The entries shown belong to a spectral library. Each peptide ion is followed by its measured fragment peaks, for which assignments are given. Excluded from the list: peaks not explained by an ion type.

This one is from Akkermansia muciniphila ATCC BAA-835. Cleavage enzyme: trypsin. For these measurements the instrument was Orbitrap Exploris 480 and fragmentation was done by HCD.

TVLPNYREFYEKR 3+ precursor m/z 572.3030
120.081 2 imm F
136.076 2 imm Y
173.128 57 a(2)
175.119 11 y(1)
183.113 1 b(2)-H2O
201.123 31 b(2)
212.103 1 internal PN
303.214 13 y(2)
314.208 2 b(3)
467.902 12 y(10)^3
505.597 2 y(11)^3
595.318 1 y(4)
595.803 2 y(8)^2
644.311 3 y(9)-NH3^2
652.823 7 y(9)^2
692.837 9 y(10)-NH3^2
701.349 100 y(10)^2
742.389 2 y(5)
748.885 2 y(11)-H2O^2
749.380 6 y(11)-NH3^2
757.892 80 y(11)^2
807.424 6 y(12)^2
871.433 2 y(6)
ID confidence: high, 99%

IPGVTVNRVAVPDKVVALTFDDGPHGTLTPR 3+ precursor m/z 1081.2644
272.172 25 y(2)
339.239 6 a(4)
341.182 15 internal PDK
367.234 7 b(4)
373.220 16 y(3)
440.251 8 internal VPDK
468.256 17 y(9)^2
486.306 6 y(4)
525.770 10 y(10)^2
539.320 11 internal PDKVV
587.353 6 y(5)
610.356 20 internal PDKVVA
644.374 22 y(6)
707.341 7 y(13)^2
723.925 16 b(14)^2
724.432 22 b(14)^2 isotope
764.461 11 b(15)-H2O^2
773.459 38 b(15)^2
799.404 8 y(15)^2
822.994 29 b(16)^2
848.937 6 y(16)^2
858.514 29 b(17)^2
878.484 16 y(8)
915.057 23 b(18)^2
935.506 54 y(9)
962.520 8 y(18)^2
965.581 16 b(19)^2
1007.602 13 b(10)
1039.122 6 b(20)^2
1043.568 11 y(30)^3
1050.531 23 y(10)
1068.562 11 y(20)^2
1075.260 34 parent-H2O^3
1078.674 7 a(11)
1096.632 14 b(21)^2
1106.668 100 b(11)
1154.144 27 b(22)^2
1165.563 30 y(11)
1182.654 5 b(23)^2
1299.720 11 b(25)^2
1312.630 36 y(12)
1318.749 11 b(13)
1413.682 45 y(13)
1435.285 6 b(28)^2
1435.787 11 b(28)^2 isotope
1485.806 7 b(29)^2
1526.762 20 y(14)
1597.805 18 y(15)
1696.870 9 y(16)
ID confidence: high, 99%

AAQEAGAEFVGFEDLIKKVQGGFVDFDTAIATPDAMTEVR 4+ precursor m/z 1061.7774
101.071 20 imm Q
115.086 7 a(2)
120.081 5 imm F
143.081 9 b(2)
173.092 4 internal TA
175.119 4 y(1)
185.128 3 internal AI
200.103 5 internal AQ
213.087 3 internal PD
258.108 13 internal QE
271.140 17 b(3)
274.188 8 y(2)
311.135 3 internal AQE-H2O
329.146 13 internal AQE
372.188 3 a(4)
382.173 3 b(4)-H2O
383.155 6 b(4)-NH3
400.183 20 b(4)
443.226 4 a(5)
453.210 3 b(5)-H2O
459.721 26 y(8)^2
471.220 17 b(5)
504.279 5 y(4)
510.245 10 y(9)^2
511.216 4 b(6)-NH3
528.241 6 b(6)
536.758 4 y(10)-H2O^2
593.300 3 y(11)-H2O^2
599.278 7 b(7)
635.318 6 y(5)
706.355 19 y(6)
728.320 7 b(8)
821.382 9 y(7)
875.390 6 b(9)
918.435 100 y(8)
974.460 6 b(10)
1019.483 45 y(9)
1072.511 10 y(10)-H2O
1090.521 53 y(10)
1185.600 5 y(11)-H2O
1203.604 15 y(11)
1274.641 4 y(12)
1521.252 4 b(29)^2
ID confidence: high, 99%

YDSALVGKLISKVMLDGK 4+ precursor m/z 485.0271
129.102 23 y(1)-H2O
131.081 7 internal SA-CO
136.076 100 imm Y
147.113 3 y(1)
157.134 4 internal AL-CO
159.077 5 internal SA
175.071 5 internal DS-CO
185.056 5 internal DS-H2O
185.129 2 internal AL
186.124 10 y(2)-H2O
203.066 4 internal DS
204.134 23 y(2)
216.134 3 internal SK
251.103 13 a(2)
256.093 14 internal DSA-H2O
272.161 7 internal SAL
274.103 10 internal DSA
279.098 10 b(2)
285.193 2 internal VGK
299.209 2 internal GKL
319.161 6 y(3)
387.187 7 internal DSAL
398.276 4 internal LVGK
412.293 2 internal GKLI
419.154 2 b(4)-H2O
432.245 9 y(4)
439.245 3 y(8)^2
463.282 2 y(13)^3
495.786 2 y(9)^2
500.977 4 y(14)^3
524.657 3 y(15)^3
552.327 4 y(10)^2
553.667 6 y(16)^3
563.286 16 y(5)
592.010 6 y(17)^3
616.378 3 y(11)^2
644.886 25 y(12)^2
662.354 11 y(6)
685.421 3 y(13)-H2O^2
694.422 23 y(13)^2
750.962 12 y(14)^2
786.477 7 y(15)^2
790.451 3 y(7)
877.482 13 y(8)
990.564 8 y(9)
1085.636 3 y(10)-H2O
1103.648 6 y(10)
ID confidence: high, 99%